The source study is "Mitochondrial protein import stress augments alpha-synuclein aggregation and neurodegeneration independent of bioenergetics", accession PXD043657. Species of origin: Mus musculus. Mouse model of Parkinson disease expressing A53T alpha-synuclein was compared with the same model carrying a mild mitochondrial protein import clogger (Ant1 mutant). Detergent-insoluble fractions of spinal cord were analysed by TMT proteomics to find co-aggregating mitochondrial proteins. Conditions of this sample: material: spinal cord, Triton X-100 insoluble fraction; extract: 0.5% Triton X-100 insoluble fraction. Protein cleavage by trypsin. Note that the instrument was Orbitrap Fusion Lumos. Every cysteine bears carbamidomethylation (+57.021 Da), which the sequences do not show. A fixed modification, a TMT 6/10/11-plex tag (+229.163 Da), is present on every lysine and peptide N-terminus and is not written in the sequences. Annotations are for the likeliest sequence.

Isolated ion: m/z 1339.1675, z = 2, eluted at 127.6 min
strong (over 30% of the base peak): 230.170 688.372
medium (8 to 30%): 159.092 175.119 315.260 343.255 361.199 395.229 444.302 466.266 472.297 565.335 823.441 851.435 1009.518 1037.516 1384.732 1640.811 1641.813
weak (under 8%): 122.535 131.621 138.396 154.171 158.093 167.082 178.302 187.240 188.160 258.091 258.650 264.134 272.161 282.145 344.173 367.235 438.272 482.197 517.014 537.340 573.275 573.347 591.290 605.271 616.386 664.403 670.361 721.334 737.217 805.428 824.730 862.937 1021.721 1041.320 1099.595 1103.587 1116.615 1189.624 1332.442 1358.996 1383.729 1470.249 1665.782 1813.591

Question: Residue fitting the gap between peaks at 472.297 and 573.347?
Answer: The difference is 101.050, which corresponds to threonine (T), residue mass 101.048.

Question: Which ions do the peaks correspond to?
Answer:
158.093 y1-NH3
159.092 W immonium
175.119 y1
230.170 cleaved tag
258.091 internal-PC
264.134 internal-PPS-H2O
272.161 internal-SLA
282.145 internal-PPS
315.260 a1
343.255 b1
344.173 y2-NH3
361.199 y2
395.229 internal-PPSL
444.302 a2
466.266 internal-PPSLA
472.297 b2
565.335 internal-PPSLAV
573.275 y4-H2O
573.347 b3
591.290 y4
670.361 b4-H2O
688.372 b4
823.441 a5
851.435 b5
1009.518 a6
1037.516 b6
1189.624 y10
1383.729 y12
1384.732 y12 iso1
1640.811 y14
1641.813 y14 iso1

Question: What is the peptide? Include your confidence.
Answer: IETDYWPCPPSLAVVETEWR (99%)

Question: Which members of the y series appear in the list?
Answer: y1, y2, y4, y10, y12 and y14.

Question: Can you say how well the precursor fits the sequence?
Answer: The expected m/z is 1339.1621, making the error +4.0 ppm.

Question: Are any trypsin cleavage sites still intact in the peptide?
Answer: Count: 0.